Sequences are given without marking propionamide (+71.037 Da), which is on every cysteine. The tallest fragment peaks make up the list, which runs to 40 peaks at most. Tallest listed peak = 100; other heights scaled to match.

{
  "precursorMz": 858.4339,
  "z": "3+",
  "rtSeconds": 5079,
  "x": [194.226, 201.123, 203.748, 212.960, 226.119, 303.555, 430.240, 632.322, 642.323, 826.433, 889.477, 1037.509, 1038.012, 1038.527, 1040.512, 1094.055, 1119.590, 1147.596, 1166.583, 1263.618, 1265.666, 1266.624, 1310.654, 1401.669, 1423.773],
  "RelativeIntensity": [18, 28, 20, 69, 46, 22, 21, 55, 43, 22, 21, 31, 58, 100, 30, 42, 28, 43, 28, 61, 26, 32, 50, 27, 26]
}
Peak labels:
- 201.12: int TV
- 226.12: int PGA
- 632.32: y11(2+)
- 826.43: y6
- 1037.51: y18(2+)
- 1038.01: y18(2+) iso1
- 1038.53: y8
- 1094.06: y19(2+)
- 1147.60: b11
- 1166.58: y10
- 1263.62: y11
- 1310.65: b12
Peptide call: EGTVLLADNVIYPGAPDFLEYVR plus a sodium ion in place of a proton (+21.982 Da), site not determined (prob. 40%)

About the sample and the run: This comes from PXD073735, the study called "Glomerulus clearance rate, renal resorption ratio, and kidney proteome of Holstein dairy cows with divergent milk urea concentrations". Taxonomy: Bos taurus. Recorded for this sample: strain: German Holstein; material: kidney cortex and medulla; medium: total mixed ration, 15% crude protein. Proteolysis was carried out with trypsin. For these measurements the instrument was Q Exactive HF.